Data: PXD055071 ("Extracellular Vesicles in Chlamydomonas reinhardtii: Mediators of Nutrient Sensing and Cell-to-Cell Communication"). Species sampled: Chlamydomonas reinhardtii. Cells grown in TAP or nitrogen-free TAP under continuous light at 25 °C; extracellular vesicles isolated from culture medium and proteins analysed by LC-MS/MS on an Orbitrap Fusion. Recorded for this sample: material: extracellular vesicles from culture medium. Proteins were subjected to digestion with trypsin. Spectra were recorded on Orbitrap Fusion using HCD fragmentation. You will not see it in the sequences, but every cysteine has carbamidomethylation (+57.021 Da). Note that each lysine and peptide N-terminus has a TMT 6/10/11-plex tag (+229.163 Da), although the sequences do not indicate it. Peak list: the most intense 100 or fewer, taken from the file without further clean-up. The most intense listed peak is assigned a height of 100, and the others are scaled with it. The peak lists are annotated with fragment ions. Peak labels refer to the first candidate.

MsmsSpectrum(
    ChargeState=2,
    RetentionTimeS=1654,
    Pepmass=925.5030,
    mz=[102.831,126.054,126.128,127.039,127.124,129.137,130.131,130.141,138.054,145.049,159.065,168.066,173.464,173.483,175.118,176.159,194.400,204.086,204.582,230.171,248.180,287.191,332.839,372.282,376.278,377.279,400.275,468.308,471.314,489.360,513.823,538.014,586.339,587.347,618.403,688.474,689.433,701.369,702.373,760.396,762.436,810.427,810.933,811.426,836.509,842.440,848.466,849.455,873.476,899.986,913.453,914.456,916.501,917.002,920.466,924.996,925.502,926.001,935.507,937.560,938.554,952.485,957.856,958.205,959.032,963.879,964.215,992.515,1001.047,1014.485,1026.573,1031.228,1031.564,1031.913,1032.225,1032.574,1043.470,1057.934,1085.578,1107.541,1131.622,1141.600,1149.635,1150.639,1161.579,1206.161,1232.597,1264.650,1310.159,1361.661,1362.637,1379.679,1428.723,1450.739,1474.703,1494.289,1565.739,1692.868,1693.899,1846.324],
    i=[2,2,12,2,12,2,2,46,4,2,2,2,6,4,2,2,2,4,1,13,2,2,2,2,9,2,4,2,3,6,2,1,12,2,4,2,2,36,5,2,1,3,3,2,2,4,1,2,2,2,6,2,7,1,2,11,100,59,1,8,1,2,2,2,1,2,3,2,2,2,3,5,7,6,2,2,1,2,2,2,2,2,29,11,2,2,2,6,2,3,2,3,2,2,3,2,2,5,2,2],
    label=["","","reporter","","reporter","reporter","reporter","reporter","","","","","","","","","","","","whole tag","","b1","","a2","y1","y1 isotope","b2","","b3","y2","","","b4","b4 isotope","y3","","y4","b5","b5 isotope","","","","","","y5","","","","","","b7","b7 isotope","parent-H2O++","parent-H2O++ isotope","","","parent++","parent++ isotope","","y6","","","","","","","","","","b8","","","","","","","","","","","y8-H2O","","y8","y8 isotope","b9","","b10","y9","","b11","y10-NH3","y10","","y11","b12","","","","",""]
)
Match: GLADDPDTFAELK
Certainty: confident
Modifications: only the fixed ones
Molecular formula: C77[13C]8H134N16[15N]2O27
Monoisotopic mass: 1848.9875 Da
Precursor error: +2.1 ppm
Share of listed intensity explained: 75%
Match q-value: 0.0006